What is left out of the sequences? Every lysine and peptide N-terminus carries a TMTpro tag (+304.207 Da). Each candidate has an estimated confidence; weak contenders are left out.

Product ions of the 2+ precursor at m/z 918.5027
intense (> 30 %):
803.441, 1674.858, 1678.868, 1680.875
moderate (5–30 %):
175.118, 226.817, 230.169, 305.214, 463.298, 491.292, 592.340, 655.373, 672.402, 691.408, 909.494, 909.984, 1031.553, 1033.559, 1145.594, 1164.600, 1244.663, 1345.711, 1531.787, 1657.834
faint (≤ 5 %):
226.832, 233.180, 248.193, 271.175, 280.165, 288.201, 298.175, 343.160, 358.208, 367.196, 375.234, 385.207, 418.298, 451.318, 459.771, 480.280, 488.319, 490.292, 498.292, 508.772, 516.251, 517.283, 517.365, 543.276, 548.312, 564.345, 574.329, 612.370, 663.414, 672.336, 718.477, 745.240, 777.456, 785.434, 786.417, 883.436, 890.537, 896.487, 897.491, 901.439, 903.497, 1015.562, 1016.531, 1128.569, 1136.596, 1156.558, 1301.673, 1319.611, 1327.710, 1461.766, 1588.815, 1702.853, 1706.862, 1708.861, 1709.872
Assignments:
y1	175.118
y2-NH3	271.175
int PSL-H2O	280.165
y2	288.201
int PSL	298.175
cleaved tag	305.214
int NLD	343.160
y3-NH3	358.208
y3	375.234
int PSLS	385.207
a1	463.298
y4	488.319
b1	491.292
int PSLSL	498.292
a2	564.345
b2-H2O	574.329
b2	592.340
y6-NH3	655.373
a3	663.414
y6	672.402
b3	691.408
y7-H2O	785.434
y7-NH3	786.417
y7	803.441
y8-NH3	901.439
precursor-H2O++	909.494
precursor-NH3++	909.984
b6-NH3	1016.531
y9	1031.553
b6	1033.559
y10-NH3	1128.569
y10	1145.594
b7	1164.600
y11	1244.663
y12-H2O	1327.710
y12	1345.711
b10	1461.766
b11-NH3	1531.787
Potential peptides:
1) WTVNLDMPSLSLR | secure, 99%
Mods: only the fixed ones
Calculated mass: 1834.9936 Da
Precursor mass error: -1.5 ppm
Intensity explained: 64%
Bond coverage: 10 of 12
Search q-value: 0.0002
Neutral mass: 1834.991 Da

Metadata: Enzyme used for proteolysis: trypsin. Which instrument? Orbitrap Fusion Lumos.